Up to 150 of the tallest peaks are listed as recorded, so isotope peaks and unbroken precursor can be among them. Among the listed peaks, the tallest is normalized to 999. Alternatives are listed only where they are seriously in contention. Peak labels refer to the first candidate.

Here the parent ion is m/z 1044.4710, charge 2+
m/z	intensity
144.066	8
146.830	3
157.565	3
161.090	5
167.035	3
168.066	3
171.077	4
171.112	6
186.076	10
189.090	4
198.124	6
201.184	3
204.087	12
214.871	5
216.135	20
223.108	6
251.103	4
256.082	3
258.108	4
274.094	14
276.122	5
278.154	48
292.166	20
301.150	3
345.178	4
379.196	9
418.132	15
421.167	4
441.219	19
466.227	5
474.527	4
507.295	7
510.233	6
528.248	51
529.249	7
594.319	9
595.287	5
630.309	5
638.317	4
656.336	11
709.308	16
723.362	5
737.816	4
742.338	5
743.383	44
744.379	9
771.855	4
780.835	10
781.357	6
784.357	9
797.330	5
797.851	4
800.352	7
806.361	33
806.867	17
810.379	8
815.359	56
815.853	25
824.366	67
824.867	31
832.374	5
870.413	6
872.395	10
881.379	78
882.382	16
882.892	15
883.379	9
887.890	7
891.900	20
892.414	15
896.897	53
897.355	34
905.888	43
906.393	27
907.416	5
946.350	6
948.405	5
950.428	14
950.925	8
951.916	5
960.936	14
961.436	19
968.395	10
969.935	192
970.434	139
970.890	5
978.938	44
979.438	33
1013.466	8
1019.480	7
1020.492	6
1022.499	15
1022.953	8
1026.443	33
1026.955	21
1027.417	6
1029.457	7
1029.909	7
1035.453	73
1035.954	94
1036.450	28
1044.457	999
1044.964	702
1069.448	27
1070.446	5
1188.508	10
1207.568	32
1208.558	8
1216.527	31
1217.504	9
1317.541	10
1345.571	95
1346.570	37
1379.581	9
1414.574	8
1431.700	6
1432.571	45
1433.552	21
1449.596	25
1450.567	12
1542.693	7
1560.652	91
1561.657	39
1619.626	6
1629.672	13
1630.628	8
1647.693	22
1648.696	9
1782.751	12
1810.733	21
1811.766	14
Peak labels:
278.154: y2
441.219: y3
528.248: y4
656.336: y5
743.383: y6
872.395: y7
1019.480: y8
1207.568: y10
1379.581: y12
950.428: y16^2
189.090: b2
276.122: b3
709.308: b6
881.379: b8
968.395: b9
1069.448: b10
1216.527: b11
1345.571: b12
1432.571: b13
1560.652: b14
780.835: b14^2
1647.693: b15
824.366: b15^2
1810.733: b16
905.888: b16^2
969.935: b17^2
510.233: y4-H2O
638.317: y5-H2O
595.287: y10-H2O^2
171.077: b2-H2O
258.108: b3-H2O
421.167: b4-H2O
1414.574: b13-H2O
1542.693: b14-H2O
771.855: b14-H2O^2
1629.672: b15-H2O
1630.628: b15-NH3
815.359: b15-H2O^2
896.897: b16-H2O^2
897.355: b16-NH3^2
960.936: b17-H2O^2
961.436: b17-NH3^2
161.090: a2
1188.508: a11
1035.453: parent-H2O^2
1044.457: parent^2
198.124: internal-SK-H2O
216.135: internal-SK
223.108: internal-SY-CO
251.103: internal-SY
292.166: internal-YK
345.178: internal-ESK
379.196: internal-KSY
466.227: internal-SKSY
507.295: internal-KSYK
529.249: y4 13C
744.379: y6 13C
815.853: b15-H2O^2 13C
824.867: b15^2 13C
882.382: b8 13C
883.379: b8 13C2
906.393: b16^2 13C
950.925: y16^2 13C
970.434: b17^2 13C
1020.492: y8 13C
1035.954: parent-H2O^2 13C
1036.450: parent-H2O^2 13C2
1044.964: parent^2 13C
1070.446: b10 13C
1208.558: y10 13C
1346.570: b12 13C
1433.552: b13 13C
1561.657: b14 13C
1648.696: b15 13C
1811.766: b16 13C
Best hit: STSYNRGDSTFESKSYKM - 0.99
Modified residues: none
Formula: C88H134N24O33S
Calculated monoisotopic mass: 2086.9266 Da
Precursor error: +0.4 ppm
Matched intensity: 86%
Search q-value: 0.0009
Protein match: Fibrinogen alpha chain (FGA, P02671)
Organism: Homo sapiens
Precursor neutral mass: 2086.927 Da

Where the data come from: The sample originates from Homo sapiens. Protease digestion: not performed. Acquisition was done on Q Exactive HF.